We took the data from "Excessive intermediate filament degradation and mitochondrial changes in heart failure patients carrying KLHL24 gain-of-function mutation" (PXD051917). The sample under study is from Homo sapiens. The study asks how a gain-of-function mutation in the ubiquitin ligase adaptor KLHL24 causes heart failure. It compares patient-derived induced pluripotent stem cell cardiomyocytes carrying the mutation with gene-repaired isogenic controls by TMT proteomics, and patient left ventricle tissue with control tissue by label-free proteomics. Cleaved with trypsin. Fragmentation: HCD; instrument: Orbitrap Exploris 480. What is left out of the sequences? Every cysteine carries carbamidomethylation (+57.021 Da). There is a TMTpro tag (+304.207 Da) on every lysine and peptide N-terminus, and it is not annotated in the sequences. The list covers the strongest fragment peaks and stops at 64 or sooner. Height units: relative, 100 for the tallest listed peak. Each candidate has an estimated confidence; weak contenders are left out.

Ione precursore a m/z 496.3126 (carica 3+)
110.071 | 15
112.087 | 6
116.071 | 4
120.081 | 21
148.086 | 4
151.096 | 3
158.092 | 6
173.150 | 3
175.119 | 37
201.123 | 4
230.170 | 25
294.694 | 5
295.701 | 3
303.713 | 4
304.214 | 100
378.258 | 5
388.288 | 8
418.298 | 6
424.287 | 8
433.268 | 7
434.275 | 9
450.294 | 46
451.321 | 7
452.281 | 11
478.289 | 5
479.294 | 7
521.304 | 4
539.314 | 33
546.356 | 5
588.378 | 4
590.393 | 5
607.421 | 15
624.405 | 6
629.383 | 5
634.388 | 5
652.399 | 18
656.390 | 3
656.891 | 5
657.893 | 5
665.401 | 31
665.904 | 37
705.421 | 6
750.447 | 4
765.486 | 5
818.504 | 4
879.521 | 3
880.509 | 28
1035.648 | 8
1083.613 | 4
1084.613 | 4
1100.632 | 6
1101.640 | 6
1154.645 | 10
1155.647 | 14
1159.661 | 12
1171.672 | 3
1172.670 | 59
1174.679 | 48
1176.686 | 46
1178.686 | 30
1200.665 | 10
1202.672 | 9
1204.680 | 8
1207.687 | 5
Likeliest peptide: FSILDKR
Match confidence: very strong, 99%
Lower-ranked matches: none found
PTMs: only the fixed ones; Chemical formula: C56[13C]14H117N13[15N]4O17; Mass error: -0.3 ppm; Explained intensity: 38%; Backbone bonds with an ion: 6 of 6; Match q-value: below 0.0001; Protein match: Inactive serine protease 35 (PRSS35, Q8N3Z0); Position in protein: 131-137; Species: Homo sapiens; Measured neutral mass: 1485.916 Da; Order not fixed by the main ion series: none
Marked peaks: 112.09 (imm R-NH3), 120.08 (imm F), 158.09 (y1-NH3), 175.12 (y1), 295.70 (y2-NH3²⁺), 304.21 (y2²⁺), 424.29 (a1), 452.28 (b1), 521.30 (b2-H2O), 539.31 (b2), 590.39 (y2-NH3), 607.42 (y2), 624.41 (a3), 634.39 (b3-H2O), 652.40 (b3), 705.42 (y3-NH3), 765.49 (b4), 818.50 (y4-NH3), 880.51 (b5), 1035.65 (y6)